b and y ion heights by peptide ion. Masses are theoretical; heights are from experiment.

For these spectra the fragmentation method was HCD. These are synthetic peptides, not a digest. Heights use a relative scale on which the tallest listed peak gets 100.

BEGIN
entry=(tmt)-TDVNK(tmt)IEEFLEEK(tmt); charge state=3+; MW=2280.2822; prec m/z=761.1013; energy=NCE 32
m/z | Rel. Int. % | ion
331.218 | 17 | b1
376.276 | 56 | y1
446.245 | 83 | b2
505.318 | 53 | y2
508.811 | 53 | b5^2+
545.313 | 13 | b3
565.353 | 57 | b6^2+
629.874 | 88 | b7^2+
634.361 | 64 | y3
659.356 | 8 | b4
694.395 | 100 | b8^2+
747.445 | 60 | y4
767.930 | 83 | b9^2+
811.974 | 10 | y9^2+
824.472 | 58 | b10^2+
868.995 | 22 | y10^2+
888.993 | 49 | b11^2+
894.513 | 44 | y5
918.530 | 64 | y11^2+
953.514 | 28 | b12^2+
976.043 | 23 | y12^2+
1023.556 | 39 | y6
1129.698 | 4 | b6
1152.599 | 31 | y7
1258.741 | 5 | b7
1265.683 | 11 | y8
END

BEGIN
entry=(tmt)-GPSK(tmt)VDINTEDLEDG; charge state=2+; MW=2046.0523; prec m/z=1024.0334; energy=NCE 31
m/z | Rel. Int. % | ion
287.192 | 5 | b1
320.109 | 1 | y3
471.276 | 1 | b3
578.361 | 8 | b7^2+
635.382 | 15 | b8^2+
685.906 | 9 | b9^2+
750.427 | 19 | b10^2+
807.941 | 100 | b11^2+
828.534 | 3 | b4
864.483 | 28 | b12^2+
927.603 | 3 | b5
929.004 | 30 | b13^2+
986.517 | 34 | b14^2+
1042.630 | 9 | b6
1155.714 | 2 | b7
1269.757 | 2 | b8
END

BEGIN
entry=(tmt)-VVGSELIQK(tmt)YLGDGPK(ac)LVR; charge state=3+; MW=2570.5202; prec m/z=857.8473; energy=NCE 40
m/z | Rel. Int. % | ion
175.119 | 22 | y1
274.187 | 4 | y2
329.239 | 32 | b1
428.307 | 13 | b2
485.328 | 5 | b3
572.361 | 4 | b4
654.430 | 3 | y5
701.403 | 28 | b5
706.948 | 11 | b9^2+
711.451 | 100 | y6
758.956 | 3 | y11^2+
788.479 | 7 | b10^2+
814.487 | 18 | b6
883.500 | 7 | y8
927.571 | 12 | b7
931.045 | 10 | b13^2+
959.556 | 5 | b14^2+
996.584 | 7 | y9
1055.630 | 5 | b8
1072.617 | 3 | y17^2+
1093.135 | 3 | b16^2+
1159.647 | 10 | y10
END

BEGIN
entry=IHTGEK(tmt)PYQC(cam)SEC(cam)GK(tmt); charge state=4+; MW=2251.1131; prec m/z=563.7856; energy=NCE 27
m/z | Rel. Int. % | ion
217.152 | 2 | y2^2+
251.150 | 18 | b2
297.168 | 37 | y3^2+
331.529 | 2 | b7^3+
352.198 | 4 | b3
361.689 | 4 | y4^2+
376.276 | 15 | y1
428.570 | 12 | b9^3+
433.297 | 91 | y2
448.264 | 56 | b6^2+
481.913 | 10 | b10^3+
485.220 | 5 | y6^2+
496.790 | 7 | b7^2+
510.924 | 5 | b11^3+
538.262 | 5 | b5
553.938 | 7 | b12^3+
578.322 | 28 | b8^2+
593.328 | 100 | y3
607.282 | 7 | b13^3+
642.351 | 47 | b9^2+
679.308 | 9 | y9^2+
722.370 | 46 | y4
765.882 | 16 | b11^2+
809.402 | 7 | y5
830.404 | 26 | b12^2+
895.520 | 3 | b6
969.433 | 5 | y6
END

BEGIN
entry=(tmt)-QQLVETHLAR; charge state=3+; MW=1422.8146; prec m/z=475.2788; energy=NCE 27
m/z | Rel. Int. % | ion
175.119 | 8 | y1
246.156 | 14 | y2
248.653 | 27 | y4^2+
299.177 | 43 | y5^2+
358.229 | 7 | b1
359.240 | 36 | y3
363.698 | 16 | y6^2+
413.233 | 12 | y7^2+
469.775 | 2 | y8^2+
486.287 | 97 | b2
496.299 | 44 | y4
533.298 | 10 | b7^2+
533.804 | 6 | y9^2+
589.840 | 6 | b8^2+
597.347 | 56 | y5
599.371 | 93 | b3
625.359 | 3 | b9^2+
698.440 | 33 | b4
726.389 | 100 | y6
825.458 | 35 | y7
827.482 | 35 | b5
928.530 | 14 | b6
938.542 | 3 | y8
END

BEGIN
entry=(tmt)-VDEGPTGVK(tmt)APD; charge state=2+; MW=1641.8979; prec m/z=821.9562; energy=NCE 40
m/z | Rel. Int. % | ion
231.098 | 14 | y2
302.135 | 3 | y3
329.239 | 34 | b1
444.266 | 100 | b2
573.308 | 37 | b3
630.330 | 24 | b4
659.393 | 27 | y4
671.393 | 50 | b9^2+
706.911 | 15 | b10^2+
727.382 | 4 | b5
758.461 | 4 | y5
815.482 | 7 | y6
828.430 | 9 | b6
885.452 | 34 | b7
916.530 | 3 | y7
984.520 | 24 | b8
1013.583 | 12 | y8
1070.604 | 7 | y9
1199.647 | 4 | y10
1314.674 | 5 | y11
END